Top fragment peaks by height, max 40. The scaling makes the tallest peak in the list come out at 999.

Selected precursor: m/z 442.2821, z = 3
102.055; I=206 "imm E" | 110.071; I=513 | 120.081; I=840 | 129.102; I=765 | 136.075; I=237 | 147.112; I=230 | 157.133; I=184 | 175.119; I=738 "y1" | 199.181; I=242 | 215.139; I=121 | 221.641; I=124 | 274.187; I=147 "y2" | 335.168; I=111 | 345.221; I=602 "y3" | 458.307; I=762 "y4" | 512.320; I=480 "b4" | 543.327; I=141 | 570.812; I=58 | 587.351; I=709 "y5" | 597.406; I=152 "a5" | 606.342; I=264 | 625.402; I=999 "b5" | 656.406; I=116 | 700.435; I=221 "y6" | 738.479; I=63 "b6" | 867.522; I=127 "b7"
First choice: LRELILELAVR, 99%
Mods: none
Chemical formula: C60H109N17O16
Calculated monoisotopic mass: 1323.8238 Da
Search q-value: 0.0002
Protein match: Type I restriction-modification system, S subunit (hsdS, Q88DS7)
Residues the ladder does not order: L1-L4

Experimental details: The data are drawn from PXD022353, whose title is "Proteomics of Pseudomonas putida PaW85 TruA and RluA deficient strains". Taxonomy: Pseudomonas putida KT2440. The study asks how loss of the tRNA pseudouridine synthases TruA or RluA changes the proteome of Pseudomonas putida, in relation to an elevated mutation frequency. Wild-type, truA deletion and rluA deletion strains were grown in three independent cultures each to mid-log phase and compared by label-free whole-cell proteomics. Conditions of this sample: strain: PaW85 (KT2440 isogenic); material: whole cells; genotype: wild type; medium: M9 glucose + casamino acids; time: mid-log phase. The protease used was trypsin. Instrument used: LTQ Orbitrap XL.